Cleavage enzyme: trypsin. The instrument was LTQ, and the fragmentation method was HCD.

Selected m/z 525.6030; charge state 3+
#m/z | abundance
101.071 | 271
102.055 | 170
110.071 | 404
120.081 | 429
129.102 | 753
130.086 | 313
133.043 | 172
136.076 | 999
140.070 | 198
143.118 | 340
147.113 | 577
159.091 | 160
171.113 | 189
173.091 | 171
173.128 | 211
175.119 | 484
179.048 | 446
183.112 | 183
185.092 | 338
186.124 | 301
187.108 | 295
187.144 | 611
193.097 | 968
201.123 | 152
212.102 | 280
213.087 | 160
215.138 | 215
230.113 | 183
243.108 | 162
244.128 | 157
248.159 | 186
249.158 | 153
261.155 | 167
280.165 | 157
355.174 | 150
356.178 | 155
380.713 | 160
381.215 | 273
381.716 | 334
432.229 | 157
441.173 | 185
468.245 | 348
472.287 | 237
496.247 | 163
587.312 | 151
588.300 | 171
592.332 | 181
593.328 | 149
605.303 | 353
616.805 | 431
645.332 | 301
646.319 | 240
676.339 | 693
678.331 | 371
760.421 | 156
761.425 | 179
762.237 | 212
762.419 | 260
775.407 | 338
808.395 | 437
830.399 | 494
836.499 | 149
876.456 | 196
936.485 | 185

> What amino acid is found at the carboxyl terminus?
Lysine, i.e. K.

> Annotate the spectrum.
101.071 a1, 110.071 imm. H, 129.102 y1-H2O, 130.086 y1-NH3, 136.076 imm. Y, 147.113 y1, 212.102 b2-H2O, 213.087 b2-NH3, 230.113 b2, 243.108 int GAN, 248.159 y2, 468.245 y4, 496.247 b6-H2O, 588.300 y12^2, 605.303 y5, 616.805 y13^2, 676.339 y6, 775.407 y7, 876.456 y8

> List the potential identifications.
QTLGGGANTVAHGYTK, probability 99%

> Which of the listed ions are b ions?
b2.

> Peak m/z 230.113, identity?
What appears at m/z 230.113 is b2, namely the first 2 residues (QT), charge 1+.